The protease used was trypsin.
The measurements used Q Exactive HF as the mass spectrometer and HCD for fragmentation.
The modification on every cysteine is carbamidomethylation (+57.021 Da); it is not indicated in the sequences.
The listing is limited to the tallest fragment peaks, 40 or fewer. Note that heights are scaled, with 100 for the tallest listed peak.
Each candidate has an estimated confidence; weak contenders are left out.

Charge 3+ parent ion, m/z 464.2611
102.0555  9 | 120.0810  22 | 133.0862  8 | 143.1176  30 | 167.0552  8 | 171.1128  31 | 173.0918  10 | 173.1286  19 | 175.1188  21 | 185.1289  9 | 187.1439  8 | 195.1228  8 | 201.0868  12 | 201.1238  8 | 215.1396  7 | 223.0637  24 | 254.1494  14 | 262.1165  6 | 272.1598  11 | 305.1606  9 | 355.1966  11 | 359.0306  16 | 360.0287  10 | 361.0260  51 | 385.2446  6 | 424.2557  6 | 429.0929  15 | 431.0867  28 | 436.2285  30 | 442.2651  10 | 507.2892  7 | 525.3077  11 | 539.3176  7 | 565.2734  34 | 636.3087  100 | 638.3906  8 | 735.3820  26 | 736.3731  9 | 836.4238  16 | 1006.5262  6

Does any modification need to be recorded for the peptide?
No, none to report.

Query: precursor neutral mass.
A neutral mass of 1389.761 Da follows from (m/z − 1.00728) × 3.

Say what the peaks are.
102.0555 = imm E; 120.0810 = imm F; 143.1176 = a2; 171.1128 = b2; 173.0918 = internal AE-28; 173.1286 = internal TV-28; 175.1188 = y1; 185.1289 = internal AL; 187.1439 = internal LT-28; 201.0868 = internal AE; 201.1238 = internal TV; 215.1396 = internal LT; 254.1494 = internal LTG-18; 262.1165 = internal NF; 272.1598 = internal LTG; 305.1606 = y2-17; 385.2446 = b4; 424.2557 = b5-18; 436.2285 = y3; 442.2651 = b5; 565.2734 = y4; 636.3087 = y5; 638.3906 = b7-18; 735.3820 = y6; 836.4238 = y7; 1006.5262 = y9

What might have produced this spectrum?
VALTGLTVAENFR
Confidence: near certain, 98%

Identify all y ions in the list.
y1, y3, y4, y5, y6, y7 and y9.

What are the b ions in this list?
b2, b4 and b5.

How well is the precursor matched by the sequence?
Calculation gives m/z 464.2611, hence an error of -0.1 ppm.